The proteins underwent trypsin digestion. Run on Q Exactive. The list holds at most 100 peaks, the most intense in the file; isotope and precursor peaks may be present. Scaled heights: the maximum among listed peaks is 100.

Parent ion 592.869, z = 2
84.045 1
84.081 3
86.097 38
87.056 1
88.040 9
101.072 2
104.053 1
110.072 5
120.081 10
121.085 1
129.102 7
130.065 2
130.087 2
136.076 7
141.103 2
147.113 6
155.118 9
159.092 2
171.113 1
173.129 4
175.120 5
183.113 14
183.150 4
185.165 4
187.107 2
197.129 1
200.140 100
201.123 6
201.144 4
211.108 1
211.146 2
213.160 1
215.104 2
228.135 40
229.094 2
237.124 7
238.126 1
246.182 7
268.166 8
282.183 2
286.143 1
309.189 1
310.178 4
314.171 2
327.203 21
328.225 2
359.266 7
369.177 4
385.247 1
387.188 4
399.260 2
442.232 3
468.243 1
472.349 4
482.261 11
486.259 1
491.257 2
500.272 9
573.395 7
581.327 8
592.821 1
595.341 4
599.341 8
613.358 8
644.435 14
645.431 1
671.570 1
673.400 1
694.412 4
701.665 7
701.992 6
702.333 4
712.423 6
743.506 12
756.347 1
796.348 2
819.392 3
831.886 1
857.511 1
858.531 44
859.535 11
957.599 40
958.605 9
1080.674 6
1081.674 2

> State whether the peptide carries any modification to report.
None to report.

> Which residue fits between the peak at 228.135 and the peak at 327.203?
The distance between the peaks is 99.068, which fits the residue mass of valine (V), 99.068.

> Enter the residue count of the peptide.
A total of 11 residues.

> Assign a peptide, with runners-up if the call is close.
NLVDVATLIVK
Match confidence: 99%

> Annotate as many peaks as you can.
mz,ion
84.081,immonium K-NH3
86.097,immonium L/I
87.056,a1
88.040,immonium D
129.102,y1-H2O
130.087,y1-NH3
147.113,y1
171.113,int(VA)
185.165,int(LV-CO)
187.107,int(VD-CO)
200.140,a2
201.144,a2 M+1
211.108,b2-NH3
213.160,int(LV)
215.104,int(VD)
228.135,b2
246.182,y2
286.143,int(DVA)
309.189,b3-H2O
310.178,b3-NH3
314.171,int(VDV)
327.203,b3
328.225,int(TLI)
359.266,y3
385.247,int(VATL)
387.188,int(DVAT)
399.260,int(ATLI)
442.232,b4
472.349,y4
573.395,y5
644.435,y6
743.506,y7
858.531,y8
859.535,y8 M+1
957.599,y9
958.605,y9 M+1

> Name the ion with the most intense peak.
m/z 200.140 is due to a2, that is, the first 2 residues (NL), charge 1+, minus CO.

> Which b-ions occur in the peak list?
b2, b3 and b4.

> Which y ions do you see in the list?
y1, y2, y3, y4, y5, y6, y7, y8 and y9.